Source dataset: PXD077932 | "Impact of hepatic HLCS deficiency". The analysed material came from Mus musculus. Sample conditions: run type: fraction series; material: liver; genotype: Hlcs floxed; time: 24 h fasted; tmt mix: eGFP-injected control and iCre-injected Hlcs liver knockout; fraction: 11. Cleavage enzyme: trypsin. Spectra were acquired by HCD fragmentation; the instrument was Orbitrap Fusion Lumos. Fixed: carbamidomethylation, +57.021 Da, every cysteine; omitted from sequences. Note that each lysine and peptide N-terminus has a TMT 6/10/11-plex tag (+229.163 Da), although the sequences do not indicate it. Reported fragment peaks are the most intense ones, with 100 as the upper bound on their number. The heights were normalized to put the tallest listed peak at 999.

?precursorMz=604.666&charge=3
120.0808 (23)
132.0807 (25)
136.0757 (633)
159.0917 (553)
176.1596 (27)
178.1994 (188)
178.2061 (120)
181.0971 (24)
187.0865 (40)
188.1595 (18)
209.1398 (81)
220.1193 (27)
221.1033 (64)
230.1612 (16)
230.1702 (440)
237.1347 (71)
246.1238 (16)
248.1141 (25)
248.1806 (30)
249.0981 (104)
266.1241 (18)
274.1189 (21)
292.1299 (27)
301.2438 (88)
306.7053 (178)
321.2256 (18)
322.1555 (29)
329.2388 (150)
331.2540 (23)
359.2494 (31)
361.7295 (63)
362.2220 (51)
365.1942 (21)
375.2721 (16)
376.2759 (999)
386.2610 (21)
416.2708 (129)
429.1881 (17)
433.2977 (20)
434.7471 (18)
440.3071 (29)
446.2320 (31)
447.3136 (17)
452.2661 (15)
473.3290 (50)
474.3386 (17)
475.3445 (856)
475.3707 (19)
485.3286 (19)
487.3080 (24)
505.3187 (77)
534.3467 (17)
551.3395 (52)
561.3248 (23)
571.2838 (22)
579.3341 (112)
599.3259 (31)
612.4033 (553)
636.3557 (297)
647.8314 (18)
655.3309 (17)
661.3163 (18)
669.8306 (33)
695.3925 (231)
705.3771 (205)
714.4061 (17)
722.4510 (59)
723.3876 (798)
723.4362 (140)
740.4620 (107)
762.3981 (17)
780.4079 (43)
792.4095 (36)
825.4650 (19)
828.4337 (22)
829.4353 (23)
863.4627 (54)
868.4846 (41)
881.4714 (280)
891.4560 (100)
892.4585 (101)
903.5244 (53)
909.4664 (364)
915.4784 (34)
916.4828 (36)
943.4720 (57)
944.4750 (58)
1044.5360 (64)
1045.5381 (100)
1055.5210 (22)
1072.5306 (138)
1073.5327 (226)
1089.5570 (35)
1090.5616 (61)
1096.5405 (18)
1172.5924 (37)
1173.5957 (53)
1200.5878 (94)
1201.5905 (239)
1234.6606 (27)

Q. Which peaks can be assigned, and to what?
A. y1 = 376.2759; y2 = 475.3445; y3 = 612.4033; y3^2 = 306.7053; y4 = 740.4620; y5 = 903.5244; y5^2 = 452.2661; b1 = 329.2388; b2 = 416.2708; b3 = 579.3341; b4 = 636.3557; b5 = 723.3876; b6 = 909.4664; b7 = 1072.5306; b8 = 1200.5878; y1-17 = 359.2494; y4-18 = 722.4510; y4-17 = 723.4362; y4-17^2 = 362.2220; b3-18 = 561.3248; b5-18 = 705.3771; b6-18 = 891.4560; a1 = 301.2438; a3 = 551.3395; a5 = 695.3925; a6 = 881.4714; a7 = 1044.5360; a8 = 1172.5924; int. HV-28 = 209.1398; int. HV = 237.1347; int. SW-28 = 246.1238; int. QH = 266.1241; int. SW = 274.1189; int. YQ = 292.1299; int. QHV = 365.1942; int. YQH = 429.1881; Imm-Y = 136.0757; Imm-W = 159.0917; tag ion = 230.1702; b6-18 M+1 = 892.4585; a8 M+1 = 1173.5957

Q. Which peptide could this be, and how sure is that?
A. VSYGSWYQHVK
Estimated probability: 0.99